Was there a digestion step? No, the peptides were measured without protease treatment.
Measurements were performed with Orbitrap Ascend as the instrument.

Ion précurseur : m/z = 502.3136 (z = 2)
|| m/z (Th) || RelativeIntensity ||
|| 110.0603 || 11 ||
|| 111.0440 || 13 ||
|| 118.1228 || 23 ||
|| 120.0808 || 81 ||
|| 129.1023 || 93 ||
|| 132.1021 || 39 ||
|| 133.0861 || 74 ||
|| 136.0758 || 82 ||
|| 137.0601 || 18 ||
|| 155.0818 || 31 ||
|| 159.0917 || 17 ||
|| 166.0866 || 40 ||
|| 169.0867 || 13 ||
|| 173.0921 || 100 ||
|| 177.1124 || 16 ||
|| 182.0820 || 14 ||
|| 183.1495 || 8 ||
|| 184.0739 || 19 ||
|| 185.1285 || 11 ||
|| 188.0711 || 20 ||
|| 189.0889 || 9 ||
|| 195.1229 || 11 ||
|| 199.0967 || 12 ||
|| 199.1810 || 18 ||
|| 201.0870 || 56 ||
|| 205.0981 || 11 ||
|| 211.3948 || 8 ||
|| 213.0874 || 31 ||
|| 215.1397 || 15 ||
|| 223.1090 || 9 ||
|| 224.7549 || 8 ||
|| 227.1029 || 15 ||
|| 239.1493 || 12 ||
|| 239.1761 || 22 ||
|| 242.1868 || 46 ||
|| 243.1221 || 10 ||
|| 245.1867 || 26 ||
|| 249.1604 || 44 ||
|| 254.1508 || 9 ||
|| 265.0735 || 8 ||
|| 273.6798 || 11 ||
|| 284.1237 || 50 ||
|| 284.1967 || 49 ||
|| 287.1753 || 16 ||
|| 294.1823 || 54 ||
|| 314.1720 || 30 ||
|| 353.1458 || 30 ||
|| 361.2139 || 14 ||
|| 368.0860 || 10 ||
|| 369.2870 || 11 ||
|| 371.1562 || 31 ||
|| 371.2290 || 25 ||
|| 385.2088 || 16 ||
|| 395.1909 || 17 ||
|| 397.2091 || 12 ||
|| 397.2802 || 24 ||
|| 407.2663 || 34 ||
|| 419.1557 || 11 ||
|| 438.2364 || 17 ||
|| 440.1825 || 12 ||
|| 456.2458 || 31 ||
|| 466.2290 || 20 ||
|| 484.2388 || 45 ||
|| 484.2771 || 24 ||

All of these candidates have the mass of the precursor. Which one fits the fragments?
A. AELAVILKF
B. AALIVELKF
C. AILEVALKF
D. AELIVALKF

A

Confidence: 99%
Explained peaks: [(120.0808, "imm F"), (166.0866, "y1"), (173.0921, "a2"), (201.0870, "b2"), (284.1967, "internal LAV"), (294.1823, "y2"), (314.1720, "b3"), (385.2088, "b4"), (397.2802, "internal LAVI"), (407.2663, "y3"), (484.2771, "b5")]